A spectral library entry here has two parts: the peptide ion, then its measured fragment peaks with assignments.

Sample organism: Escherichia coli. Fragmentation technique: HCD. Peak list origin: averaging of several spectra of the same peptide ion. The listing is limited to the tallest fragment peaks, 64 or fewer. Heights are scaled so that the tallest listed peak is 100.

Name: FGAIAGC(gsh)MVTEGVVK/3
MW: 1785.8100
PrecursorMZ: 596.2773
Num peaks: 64
129.102 48 y1-H2O
130.087 22 y1-NH3
136.076 15
143.118 14
147.113 39 y1
149.045 14
157.097 16
157.133 28
167.055 10
173.129 9 y3++
175.119 10
177.102 28 a2
205.098 100 b2
211.020 10
229.154 29 y2-NH3
231.044 15
235.021 11
239.095 14
246.181 25 y2
258.146 16
260.198 10
276.134 59 b3
276.165 8
286.009 10
286.139 11 EGV internal
288.204 18
299.061 11
301.059 11
302.594 12
326.207 33
347.173 9
355.070 18
356.070 28
357.069 36
358.068 41
359.028 9
361.223 14
402.270 17 y4
408.100 9
475.005 33
506.264 10
509.271 8
531.316 12 y5
571.260 10
626.773 10 y9-H2O++
632.363 58 y6
634.324 9
635.297 10
646.286 10
662.289 21
662.801 12
673.852 10
731.435 35 y7
732.429 10 y7 isotope
747.414 14
748.408 9
818.438 16
838.433 13
862.475 31 y8
863.462 12
905.479 62
940.107 11
940.325 12
1198.523 12
Estimated confidence: 99%

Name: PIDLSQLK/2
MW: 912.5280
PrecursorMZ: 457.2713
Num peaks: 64
70.066 100 imm. P
72.082 10
84.045 5 imm. Q-NH3
84.082 5 imm. K-NH3
86.097 51 imm. L/I
87.045 7
89.061 2
101.072 4 imm. Q
102.056 2
110.072 4
115.087 1
116.071 13
120.081 4
127.087 1
129.103 8 y1-H2O
130.050 1
130.087 5 y1-NH3
132.102 5
136.076 2
143.118 5
145.098 2
147.077 2
147.113 7 y1
155.082 2
157.135 1
169.134 2
171.113 2
173.093 2
173.129 3 LS-CO internal
175.120 2
183.150 57 a2
185.165 3
197.129 2
199.181 2
201.123 4 LS internal
203.139 2
211.145 10 b2
213.160 2
215.139 1
216.099 3 SQ internal
226.120 3
229.154 3
239.176 3
244.130 5
260.198 6 y2
268.167 4
292.203 1
316.151 1 DLS internal
326.172 8 b3
358.173 2
371.229 2 y3-NH3
388.256 2 y3
389.182 1
426.199 4
444.210 3 DLSQ internal
475.289 7 y4
515.331 6
580.274 2
588.374 7 y5
628.413 4
686.383 1
703.400 26 y6
741.500 2
816.484 9 y7
Estimated confidence: 99%